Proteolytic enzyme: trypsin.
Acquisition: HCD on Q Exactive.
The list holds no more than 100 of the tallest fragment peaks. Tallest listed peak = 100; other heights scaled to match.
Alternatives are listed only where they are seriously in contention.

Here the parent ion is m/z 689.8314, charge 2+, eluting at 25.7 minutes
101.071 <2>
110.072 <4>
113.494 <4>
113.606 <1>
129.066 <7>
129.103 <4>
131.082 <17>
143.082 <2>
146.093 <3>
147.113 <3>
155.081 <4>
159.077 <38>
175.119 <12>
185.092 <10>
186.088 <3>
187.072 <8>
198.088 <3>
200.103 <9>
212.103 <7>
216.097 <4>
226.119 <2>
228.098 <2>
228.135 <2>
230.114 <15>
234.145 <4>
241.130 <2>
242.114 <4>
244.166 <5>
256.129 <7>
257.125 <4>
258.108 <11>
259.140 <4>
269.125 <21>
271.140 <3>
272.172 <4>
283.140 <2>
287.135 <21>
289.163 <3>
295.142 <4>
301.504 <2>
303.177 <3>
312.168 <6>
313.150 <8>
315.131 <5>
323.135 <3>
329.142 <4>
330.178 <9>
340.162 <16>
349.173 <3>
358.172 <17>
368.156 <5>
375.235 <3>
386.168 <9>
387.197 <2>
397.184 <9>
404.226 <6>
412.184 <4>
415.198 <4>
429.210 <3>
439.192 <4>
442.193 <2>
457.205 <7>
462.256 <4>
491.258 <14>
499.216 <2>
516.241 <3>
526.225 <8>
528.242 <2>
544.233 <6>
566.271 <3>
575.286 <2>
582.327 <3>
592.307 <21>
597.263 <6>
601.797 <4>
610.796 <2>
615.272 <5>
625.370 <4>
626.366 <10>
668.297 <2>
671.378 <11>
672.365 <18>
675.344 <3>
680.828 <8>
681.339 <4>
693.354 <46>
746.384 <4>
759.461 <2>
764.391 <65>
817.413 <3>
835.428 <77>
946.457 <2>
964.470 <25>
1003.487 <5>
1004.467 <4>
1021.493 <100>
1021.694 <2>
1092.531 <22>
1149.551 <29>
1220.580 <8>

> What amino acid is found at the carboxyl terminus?
R (arginine).

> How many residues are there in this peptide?
The peptide is 15 residues long.

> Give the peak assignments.
175.119: y1, 303.177: y2, 404.226: y3, 491.258: y4, 592.307: y5, 693.354: y6, 764.391: y7, 835.428: y8, 964.470: y9, 1021.493: y10, 1092.531: y11, 1149.551: y12, 1220.580: y13, 610.796: y13++, 159.077: b2, 230.114: b3, 287.135: b4, 358.172: b5, 415.198: b6, 544.233: b7, 615.272: b8, 387.197: y3-NH3, 675.344: y6-H2O, 746.384: y7-H2O, 817.413: y8-H2O, 946.457: y9-H2O, 1003.487: y10-H2O, 1004.467: y10-NH3, 566.271: y12-H2O++, 601.797: y13-H2O++, 212.103: b3-H2O, 269.125: b4-H2O, 340.162: b5-H2O, 397.184: b6-H2O, 526.225: b7-H2O, 597.263: b8-H2O, 668.297: b9-H2O, 131.082: a2, 259.140: a4, 330.178: a5, 516.241: a7, 680.828: prec-H2O++, 129.066: AG internal, 143.082: AA internal, 186.088: GAG internal, 187.072: GE internal, 200.103: AAG internal, 257.125: AGAG internal, 258.108: AGE internal, 271.140: AAGA internal, 315.131: GAGE internal, 101.071: Imm-Q

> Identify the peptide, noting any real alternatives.
SAAGAGEAATTSTQR
Match confidence: 0.99

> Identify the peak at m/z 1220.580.
Assignment for m/z 1220.580: y13, i.e. the last 13 residues (AGAGEAATTSTQR), charge 1+.

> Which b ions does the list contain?
b2, b3, b4, b5, b6, b7 and b8.